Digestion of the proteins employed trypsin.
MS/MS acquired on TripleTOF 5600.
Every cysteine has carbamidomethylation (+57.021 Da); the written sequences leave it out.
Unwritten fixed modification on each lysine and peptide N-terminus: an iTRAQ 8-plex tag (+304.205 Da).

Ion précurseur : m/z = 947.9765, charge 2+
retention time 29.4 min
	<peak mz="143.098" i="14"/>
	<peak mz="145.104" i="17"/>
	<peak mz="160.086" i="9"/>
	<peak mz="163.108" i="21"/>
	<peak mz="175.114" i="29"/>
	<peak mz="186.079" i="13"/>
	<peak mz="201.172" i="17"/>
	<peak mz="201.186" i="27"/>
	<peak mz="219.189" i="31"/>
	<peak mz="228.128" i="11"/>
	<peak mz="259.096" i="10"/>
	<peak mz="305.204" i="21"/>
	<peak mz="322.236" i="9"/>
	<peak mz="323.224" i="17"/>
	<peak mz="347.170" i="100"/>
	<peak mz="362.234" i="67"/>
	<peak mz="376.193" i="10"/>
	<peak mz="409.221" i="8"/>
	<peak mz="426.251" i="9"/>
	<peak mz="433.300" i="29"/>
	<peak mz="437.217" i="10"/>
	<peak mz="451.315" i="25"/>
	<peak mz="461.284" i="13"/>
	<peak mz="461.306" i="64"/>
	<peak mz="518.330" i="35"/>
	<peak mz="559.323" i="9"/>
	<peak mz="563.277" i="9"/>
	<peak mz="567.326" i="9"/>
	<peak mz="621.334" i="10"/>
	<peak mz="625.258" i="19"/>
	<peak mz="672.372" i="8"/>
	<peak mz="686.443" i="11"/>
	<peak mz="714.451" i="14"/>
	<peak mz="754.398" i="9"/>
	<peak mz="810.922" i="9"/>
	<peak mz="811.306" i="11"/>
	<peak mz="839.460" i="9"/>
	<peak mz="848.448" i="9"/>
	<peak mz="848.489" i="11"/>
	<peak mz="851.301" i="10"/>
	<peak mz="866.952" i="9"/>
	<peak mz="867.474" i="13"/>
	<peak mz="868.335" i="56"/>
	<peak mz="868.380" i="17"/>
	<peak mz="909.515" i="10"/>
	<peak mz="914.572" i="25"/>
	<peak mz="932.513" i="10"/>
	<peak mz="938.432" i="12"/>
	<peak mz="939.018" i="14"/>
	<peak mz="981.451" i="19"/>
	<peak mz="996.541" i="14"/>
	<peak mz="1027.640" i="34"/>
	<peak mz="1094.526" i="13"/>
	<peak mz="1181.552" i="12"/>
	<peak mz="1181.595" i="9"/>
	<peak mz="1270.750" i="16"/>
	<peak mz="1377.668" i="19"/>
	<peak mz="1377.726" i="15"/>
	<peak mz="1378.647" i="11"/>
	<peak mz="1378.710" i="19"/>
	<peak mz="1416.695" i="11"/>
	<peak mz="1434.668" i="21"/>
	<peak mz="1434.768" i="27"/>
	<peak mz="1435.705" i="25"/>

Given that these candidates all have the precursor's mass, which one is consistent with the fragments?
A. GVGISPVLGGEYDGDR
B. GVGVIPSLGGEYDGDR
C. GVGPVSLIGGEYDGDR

C, namely GVGPVSLIGGEYDGDR. Compare the matched b and y ions: 12 for A, 12 for B and 15 for C.

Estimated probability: 0.99
Labelled peaks: y3 (347.170), b1 (362.234), a2 (433.300), b2 (461.306), b3 (518.330), y5 (625.258), b5 (714.451), y7 (811.306), y8-NH3 (851.301), y8 (868.335), b7 (914.572), y9 (981.451), b8 (1027.640), y10 (1094.526), y11 (1181.552), b11 (1270.750), y13 (1377.668), y14-H2O (1416.695), y14 (1434.668)